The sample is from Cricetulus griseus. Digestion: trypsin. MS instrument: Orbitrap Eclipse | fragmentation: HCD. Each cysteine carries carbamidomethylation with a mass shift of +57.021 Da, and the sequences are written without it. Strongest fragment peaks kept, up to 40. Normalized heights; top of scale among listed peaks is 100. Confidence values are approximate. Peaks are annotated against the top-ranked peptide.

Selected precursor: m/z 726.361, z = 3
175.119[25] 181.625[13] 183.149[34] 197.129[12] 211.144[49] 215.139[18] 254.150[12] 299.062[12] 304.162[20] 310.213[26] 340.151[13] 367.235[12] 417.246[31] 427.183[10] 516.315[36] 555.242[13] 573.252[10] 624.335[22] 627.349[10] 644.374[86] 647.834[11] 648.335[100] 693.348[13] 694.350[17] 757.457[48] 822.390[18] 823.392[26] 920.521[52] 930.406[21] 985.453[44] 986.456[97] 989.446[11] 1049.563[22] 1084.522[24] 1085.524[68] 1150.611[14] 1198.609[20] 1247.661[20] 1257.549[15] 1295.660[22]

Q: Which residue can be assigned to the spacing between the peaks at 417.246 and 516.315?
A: They sit 99.069 apart, and that matches valine (V) (residue mass 99.068).

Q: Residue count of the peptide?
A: Length: 18 residues.

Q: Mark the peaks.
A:
175.12,y1
215.14,a2
304.16,y2
340.15,b3-H2O
417.25,y3
427.18,b4-H2O
516.32,y4
555.24,b5-H2O
573.25,b5
624.34,y10^2+
627.35,y5-NH3
644.37,y5
757.46,y6
920.52,y7
930.41,b8
1049.56,y8
1150.61,y9
1247.66,y10
1257.55,b11

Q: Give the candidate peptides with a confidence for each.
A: {"ELDSQLDEPTEYIQVLER": "99%"}
Apparently also in the isolation window: GVPLVYEAFNWR, 2+, precursor 725.88. Ions: b3 254.15, b4 367.24, y5 693.35, y6 822.39, y7 985.45, y8 1084.52